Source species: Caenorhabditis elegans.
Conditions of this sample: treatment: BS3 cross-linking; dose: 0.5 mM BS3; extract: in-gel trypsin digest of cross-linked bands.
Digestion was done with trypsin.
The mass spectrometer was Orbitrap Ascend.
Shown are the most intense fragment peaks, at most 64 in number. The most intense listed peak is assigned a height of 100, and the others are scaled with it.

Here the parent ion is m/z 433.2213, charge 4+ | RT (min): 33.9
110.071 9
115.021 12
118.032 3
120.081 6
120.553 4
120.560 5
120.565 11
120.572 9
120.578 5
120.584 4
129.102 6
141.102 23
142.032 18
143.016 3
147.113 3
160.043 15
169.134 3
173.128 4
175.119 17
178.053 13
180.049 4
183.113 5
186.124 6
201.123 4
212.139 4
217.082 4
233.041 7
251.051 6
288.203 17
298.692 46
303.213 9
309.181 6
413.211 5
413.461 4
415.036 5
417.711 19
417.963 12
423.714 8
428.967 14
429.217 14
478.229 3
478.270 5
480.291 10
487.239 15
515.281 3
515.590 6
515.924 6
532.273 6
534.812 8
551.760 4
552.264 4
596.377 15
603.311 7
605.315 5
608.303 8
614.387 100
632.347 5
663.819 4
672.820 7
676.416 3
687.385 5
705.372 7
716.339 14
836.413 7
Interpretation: K[Carbamidomethyl]LSELEHMC[Carbamidomethyl]LEKR
Reliability: favoured, 65%
Runners-up: [Carbamidomethyl]-KLSELEHMC[Carbamidomethyl]LEKR, outside chance, 25%
Positional isomers that this scan does not fully resolve.
Source protein: Chromosome condensation protein dpy-27 (dpy-27, P48996) | Location: 952-964 | Precursor neutral mass: 1728.856 Da
Fragment assignments, taking the likeliest candidate: 141.102 = b2-H2O++, 175.119 = y1, 487.239 = y7++, 429.217 = precursor-NH3++++ isotope, 716.339 = y11++, 428.967 = precursor-NH3++++, 303.213 = y2, 110.071 = imm. H, 608.303 = y9++, 836.413 = y6, 705.372 = y5, 672.820 = y10++, 515.924 = y12+++ isotope, 515.590 = y12+++, 552.264 = y8++ isotope, 551.760 = y8++, 663.819 = y10-H2O++, 515.281 = b4, 478.229 = y7-H2O++